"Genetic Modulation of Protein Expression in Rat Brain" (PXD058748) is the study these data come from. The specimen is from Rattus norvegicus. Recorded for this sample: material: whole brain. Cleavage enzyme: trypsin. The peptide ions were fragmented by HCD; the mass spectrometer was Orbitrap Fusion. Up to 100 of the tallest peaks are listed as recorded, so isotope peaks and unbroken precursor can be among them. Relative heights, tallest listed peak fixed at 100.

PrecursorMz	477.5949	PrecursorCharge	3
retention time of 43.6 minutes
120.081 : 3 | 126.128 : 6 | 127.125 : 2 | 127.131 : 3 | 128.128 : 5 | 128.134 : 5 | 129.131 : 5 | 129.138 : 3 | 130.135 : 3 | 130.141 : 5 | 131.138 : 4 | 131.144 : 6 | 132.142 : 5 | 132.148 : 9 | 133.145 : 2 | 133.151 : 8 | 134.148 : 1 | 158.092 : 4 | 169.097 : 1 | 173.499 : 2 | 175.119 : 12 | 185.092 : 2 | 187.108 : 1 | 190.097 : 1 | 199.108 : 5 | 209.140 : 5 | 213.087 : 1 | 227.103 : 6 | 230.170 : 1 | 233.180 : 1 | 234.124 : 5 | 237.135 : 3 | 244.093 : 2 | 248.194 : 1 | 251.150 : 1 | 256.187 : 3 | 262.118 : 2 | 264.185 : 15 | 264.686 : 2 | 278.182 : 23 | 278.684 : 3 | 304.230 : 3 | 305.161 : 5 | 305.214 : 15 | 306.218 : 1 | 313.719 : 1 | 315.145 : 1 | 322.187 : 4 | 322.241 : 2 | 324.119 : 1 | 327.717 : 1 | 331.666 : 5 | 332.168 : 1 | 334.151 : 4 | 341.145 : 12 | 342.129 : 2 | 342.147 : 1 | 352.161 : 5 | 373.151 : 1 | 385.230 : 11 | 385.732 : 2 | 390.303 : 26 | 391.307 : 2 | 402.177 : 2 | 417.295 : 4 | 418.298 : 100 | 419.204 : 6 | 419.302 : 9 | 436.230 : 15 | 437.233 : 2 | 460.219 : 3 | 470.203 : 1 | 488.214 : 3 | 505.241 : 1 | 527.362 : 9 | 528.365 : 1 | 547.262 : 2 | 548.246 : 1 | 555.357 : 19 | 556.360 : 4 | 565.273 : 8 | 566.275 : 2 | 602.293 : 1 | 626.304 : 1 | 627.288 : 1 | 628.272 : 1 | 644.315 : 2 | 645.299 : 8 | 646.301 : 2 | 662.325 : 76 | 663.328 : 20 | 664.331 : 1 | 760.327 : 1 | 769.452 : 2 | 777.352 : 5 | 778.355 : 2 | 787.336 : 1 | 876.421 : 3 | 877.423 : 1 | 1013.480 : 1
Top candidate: [TMTpro]-LHVDPENFR (confidence 0.99)
Calculated mass: 1429.7639 Da
Precursor error: -0.7 ppm
Bond coverage: 8 of 8
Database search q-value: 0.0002
Order not shown by the fragments: none
Explained peaks:
120.081 → immonium F
126.128 → reporter
127.125 → reporter
127.131 → reporter
128.128 → reporter
128.134 → reporter
129.131 → reporter
129.138 → reporter
130.135 → reporter
130.141 → reporter
131.138 → reporter
131.144 → reporter
132.142 → reporter
132.148 → reporter
133.145 → reporter
133.151 → reporter
134.148 → reporter
158.092 → y1-NH3
175.119 → y1
185.092 → DP-CO internal
199.108 → PE-CO internal
209.140 → HV-CO internal
213.087 → DP internal
227.103 → PE internal
234.124 → NF-CO internal
237.135 → HV internal
244.093 → EN internal
262.118 → NF internal
278.182 → b2^2
278.684 → b2^2 isotope
305.161 → y2-NH3
305.214 → intact tag
306.218 → intact tag isotope
322.187 → y2
324.119 → DPE-H2O internal
327.717 → b3^2
331.666 → y5^2
332.168 → y5^2 isotope
341.145 → PEN internal
342.129 → DPE internal
342.147 → PEN internal isotope
352.161 → HVD internal
385.230 → b4^2
385.732 → b4^2 isotope
390.303 → a1
391.307 → a1 isotope
418.298 → b1
419.204 → y3-NH3
419.302 → b1 isotope
436.230 → y3
437.233 → y3 isotope
488.214 → PENF internal
527.362 → a2
528.365 → a2 isotope
547.262 → y4-H2O
548.246 → y4-NH3
555.357 → b2
556.360 → b2 isotope
565.273 → y4
566.275 → y4 isotope
644.315 → y5-H2O
645.299 → y5-NH3
646.301 → y5-NH3 isotope
662.325 → y5
663.328 → y5 isotope
664.331 → y5 2nd isotope
760.327 → y6-NH3
769.452 → b4
777.352 → y6
778.355 → y6 isotope
876.421 → y7
877.423 → y7 isotope
1013.480 → y8